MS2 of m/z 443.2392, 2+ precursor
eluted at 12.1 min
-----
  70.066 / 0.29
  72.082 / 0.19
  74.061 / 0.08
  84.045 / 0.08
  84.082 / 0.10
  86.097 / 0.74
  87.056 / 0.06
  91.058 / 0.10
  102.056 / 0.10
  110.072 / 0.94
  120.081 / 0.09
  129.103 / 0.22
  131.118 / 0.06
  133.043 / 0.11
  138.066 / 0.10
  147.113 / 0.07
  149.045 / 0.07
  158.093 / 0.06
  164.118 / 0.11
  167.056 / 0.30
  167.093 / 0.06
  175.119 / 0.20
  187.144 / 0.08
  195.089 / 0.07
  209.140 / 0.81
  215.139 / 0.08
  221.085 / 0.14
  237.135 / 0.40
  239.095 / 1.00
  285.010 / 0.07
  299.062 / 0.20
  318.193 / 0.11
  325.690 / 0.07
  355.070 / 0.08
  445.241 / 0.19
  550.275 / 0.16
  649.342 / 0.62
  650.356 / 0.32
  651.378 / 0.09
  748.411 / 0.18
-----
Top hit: HVVGGGFGR, probability 99%
Modified residues: none
Formula: C39H60N14O10
Peak assignments:
110.072,H immonium
209.140,a2
649.342,y7
237.135,b2
175.119,y1
72.082,V immonium
748.411,y8
550.275,y6
318.193,b3-H2O
120.081,F immonium
158.093,y1-NH3

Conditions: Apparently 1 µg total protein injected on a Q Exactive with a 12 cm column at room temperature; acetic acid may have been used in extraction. The proteins had been digested by trypsin. Fragmentation by HCD.